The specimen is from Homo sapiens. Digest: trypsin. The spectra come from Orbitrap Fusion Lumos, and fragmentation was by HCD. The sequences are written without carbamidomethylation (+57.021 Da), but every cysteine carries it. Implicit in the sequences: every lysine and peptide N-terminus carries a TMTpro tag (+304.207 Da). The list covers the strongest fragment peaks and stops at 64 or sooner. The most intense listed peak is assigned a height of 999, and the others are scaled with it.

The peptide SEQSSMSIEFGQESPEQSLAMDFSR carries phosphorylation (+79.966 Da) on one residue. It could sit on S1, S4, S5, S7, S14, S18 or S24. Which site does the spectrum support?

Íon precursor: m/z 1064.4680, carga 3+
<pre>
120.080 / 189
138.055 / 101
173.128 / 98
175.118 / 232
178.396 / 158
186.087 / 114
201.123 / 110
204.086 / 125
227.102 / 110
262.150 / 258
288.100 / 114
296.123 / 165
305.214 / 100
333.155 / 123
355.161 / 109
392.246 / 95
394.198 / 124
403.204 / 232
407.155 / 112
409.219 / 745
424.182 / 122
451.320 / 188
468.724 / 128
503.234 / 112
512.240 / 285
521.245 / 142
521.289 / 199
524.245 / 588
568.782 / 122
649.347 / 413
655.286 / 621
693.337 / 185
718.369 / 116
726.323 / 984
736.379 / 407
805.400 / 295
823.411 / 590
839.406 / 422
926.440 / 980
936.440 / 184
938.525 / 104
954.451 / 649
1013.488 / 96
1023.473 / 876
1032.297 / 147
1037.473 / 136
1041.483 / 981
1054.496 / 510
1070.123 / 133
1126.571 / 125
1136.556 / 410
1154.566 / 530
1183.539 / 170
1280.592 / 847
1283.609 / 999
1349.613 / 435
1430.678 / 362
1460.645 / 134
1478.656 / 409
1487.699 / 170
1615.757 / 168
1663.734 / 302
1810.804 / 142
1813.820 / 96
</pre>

Judged by y8 at 926.440, y9 at 1054.496 and y11 at 1280.592, the fit is to S14 and not to S18. Evidence: b7 at 1041.483, b8 at 1154.566 and b9 at 1283.609. Fits S14. Does not fit S7. b6 at 954.451, b7 at 1041.483 and b9 at 1283.609: consistent with S14, not with S5. The modification is on S14: SEQSSMSIEFGQES[+79.9663]PEQSLAMDFSR.

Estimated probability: 99%
Labelled peaks: y1 175.118, y2 262.150, y3 409.219, y4 524.245, y5 655.286, y6 726.323, y7 839.406, y8 926.440, y9 1054.496, y10 1183.539, y11 1280.592, b1 392.246, b2 521.289, b3 649.347, b4 736.379, b5 823.411, b6 954.451, b7 1041.483, b8 1154.566, b9 1283.609, b10 1430.678, b11 1487.699, b12 1615.757, y9-NH3 1037.473, y12-H3PO4 1349.613, y13-H3PO4 1478.656, y15-H3PO4 1663.734, y16-H3PO4 1810.804, b4-H2O 718.369, b5-H2O 805.400, b6-H2O 936.440, b7-H2O 1023.473, b8-H2O 1136.556, b14-H3PO4 1813.820, a7 1013.488, a8 1126.571, internal SI-CO 173.128, internal GQ 186.087, internal SI 201.123, internal PE 227.102, internal FGQ 333.155, internal PEQ 355.161, internal SLAM 403.204, imm F 120.080, whole tag 305.214